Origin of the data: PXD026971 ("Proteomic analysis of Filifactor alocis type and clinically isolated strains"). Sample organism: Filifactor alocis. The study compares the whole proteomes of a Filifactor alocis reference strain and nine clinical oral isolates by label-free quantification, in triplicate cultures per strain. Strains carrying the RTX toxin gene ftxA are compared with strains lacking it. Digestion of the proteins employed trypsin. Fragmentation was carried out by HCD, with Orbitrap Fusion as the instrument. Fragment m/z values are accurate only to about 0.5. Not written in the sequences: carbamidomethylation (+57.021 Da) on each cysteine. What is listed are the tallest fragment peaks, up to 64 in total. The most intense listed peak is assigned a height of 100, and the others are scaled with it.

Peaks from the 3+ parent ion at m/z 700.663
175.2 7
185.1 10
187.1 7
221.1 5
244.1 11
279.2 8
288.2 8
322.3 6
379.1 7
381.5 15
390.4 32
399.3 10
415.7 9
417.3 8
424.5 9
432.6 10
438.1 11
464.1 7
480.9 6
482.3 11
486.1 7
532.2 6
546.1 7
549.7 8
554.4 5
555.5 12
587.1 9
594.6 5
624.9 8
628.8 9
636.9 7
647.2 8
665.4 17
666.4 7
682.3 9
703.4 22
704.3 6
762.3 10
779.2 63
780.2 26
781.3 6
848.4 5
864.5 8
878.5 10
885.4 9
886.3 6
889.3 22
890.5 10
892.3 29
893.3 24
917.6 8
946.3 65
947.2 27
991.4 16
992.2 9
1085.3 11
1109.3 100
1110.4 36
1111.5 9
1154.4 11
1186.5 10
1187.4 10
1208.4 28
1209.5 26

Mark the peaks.
- 288.2: y2
- 379.1: b4
- 390.4: b8²⁺
- 532.2: y4
- 546.1: y10-H2O²⁺
- 555.5: y10²⁺
- 647.2: b7-H2O
- 762.3: b8-NH3
- 779.2: b8
- 780.2: b8 13C
- 889.3: y8
- 890.5: y8 13C
- 892.3: b9
- 946.3: y9
- 947.2: y9 13C
- 991.4: b10
- 992.2: b10 13C
- 1109.3: y10
- 1110.4: y10 13C
- 1154.4: b11
- 1208.4: y11
- 1209.5: y11 13C

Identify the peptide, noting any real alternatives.
IHAGDGNNIVYGGEGNDEIR (firm)

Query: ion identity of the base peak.
Peak at m/z 1109.3, assigned y10: the last 10 residues (YGGEGNDEIR), charge 1+.